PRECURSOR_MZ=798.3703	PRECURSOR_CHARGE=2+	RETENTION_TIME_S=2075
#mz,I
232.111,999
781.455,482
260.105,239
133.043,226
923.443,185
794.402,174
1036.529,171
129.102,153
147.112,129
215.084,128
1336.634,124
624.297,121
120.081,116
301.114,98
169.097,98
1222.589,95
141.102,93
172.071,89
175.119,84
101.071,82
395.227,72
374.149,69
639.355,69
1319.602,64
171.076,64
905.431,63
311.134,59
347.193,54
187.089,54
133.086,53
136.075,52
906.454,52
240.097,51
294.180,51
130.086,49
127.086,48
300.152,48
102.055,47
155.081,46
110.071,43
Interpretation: C(cam)VNGEIEGLNDTFK
Assignment confidence: 99%
Chemical formula: C67H106N18O25S | Calculated monoisotopic mass: 1594.7297 Da | Precursor mass error: -2.3 ppm | Intensity explained: 68% | Backbone bonds with an ion: 9 of 13 | Species: Homo sapiens | Observed mass: 1594.726 Da
Fragment annotation: Imm-E = 102.055, Imm-F = 120.081, y_1-H2O = 129.102, y_1-NH3 = 130.086, a_1 = 133.043, y_1 = 147.112, internal NG = 172.071, a_2 = 232.111, b_2 = 260.105, y_2 = 294.180, internal GEI = 300.152, internal NGE = 301.114, b_3 = 374.149, y_3 = 395.227, y_5 = 624.297, y_7 = 794.402, y_8-H2O = 905.431, y_8 = 923.443, y_9 = 1036.529, y_11 = 1222.589, y_12-NH3 = 1319.602, y_12 = 1336.634

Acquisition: Sample species: Homo sapiens. Conditions of this sample: run type: fraction series; strain: MHCC97H; material: cells; health: hepatocellular carcinoma; method: Q Exactive, data-dependent LC-MS/MS. Fragmentation mode: HCD.